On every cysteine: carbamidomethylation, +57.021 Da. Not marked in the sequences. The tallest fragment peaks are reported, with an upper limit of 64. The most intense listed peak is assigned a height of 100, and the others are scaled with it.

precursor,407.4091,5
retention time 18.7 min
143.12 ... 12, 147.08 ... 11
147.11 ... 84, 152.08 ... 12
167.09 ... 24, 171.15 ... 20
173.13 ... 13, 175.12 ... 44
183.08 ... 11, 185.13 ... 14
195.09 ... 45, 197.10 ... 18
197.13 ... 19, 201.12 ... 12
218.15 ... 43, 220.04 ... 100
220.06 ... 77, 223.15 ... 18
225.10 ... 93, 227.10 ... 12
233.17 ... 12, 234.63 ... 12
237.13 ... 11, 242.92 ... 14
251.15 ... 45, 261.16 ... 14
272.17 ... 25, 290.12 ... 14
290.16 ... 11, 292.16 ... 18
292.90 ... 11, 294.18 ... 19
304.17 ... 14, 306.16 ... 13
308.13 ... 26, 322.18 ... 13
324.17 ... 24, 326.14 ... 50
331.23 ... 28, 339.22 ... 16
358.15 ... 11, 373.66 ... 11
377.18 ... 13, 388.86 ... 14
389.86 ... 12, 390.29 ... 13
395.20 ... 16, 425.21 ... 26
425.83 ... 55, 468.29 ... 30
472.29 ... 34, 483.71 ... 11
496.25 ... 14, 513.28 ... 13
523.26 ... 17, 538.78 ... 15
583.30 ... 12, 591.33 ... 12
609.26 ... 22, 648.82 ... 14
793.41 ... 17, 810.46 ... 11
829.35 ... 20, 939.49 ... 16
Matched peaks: 147.11 [y1]; 201.12 [y2-NH3]; 218.15 [y2]; 306.16 [int(SHV-H2O)]; 308.13 [b3-H2O]; 324.17 [int(SHV)]; 326.14 [b3]; 331.23 [y3]; 358.15 [int(YGH)]; 395.20 [int(SHVA)]; 425.21 [b4]; 468.29 [y4]; 496.25 [b5]; 538.78 [y9++]; 648.82 [y11++]; 793.41 [y7-NH3]; 939.49 [y8]
Top candidate: TSHVAQIYGHEDNIHLAK
Estimated probability: 99%
Formula: C89H137N27O28 | Mass error: -1.7 ppm | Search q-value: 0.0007 | Source protein: PRE-binding protein (PF3D7_1011800, Q8IJS7) | Protein's organism: Plasmodium falciparum | Precursor neutral mass: 2032.009 Da

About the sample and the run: Species: Plasmodium falciparum 3D7. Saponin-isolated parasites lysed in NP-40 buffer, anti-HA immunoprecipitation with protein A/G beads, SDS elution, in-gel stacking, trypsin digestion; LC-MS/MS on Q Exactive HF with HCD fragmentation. Experimental condition: material: asexual blood-stage parasites (saponin-isolated); genotype: PfCullin-2-cDDHA knock-in (HA-tagged); treatment: bait PfCullin-2-HA; extract: anti-HA immunoprecipitate. Digestion was done with trypsin. MS instrument: Q Exactive HF | fragmentation: HCD.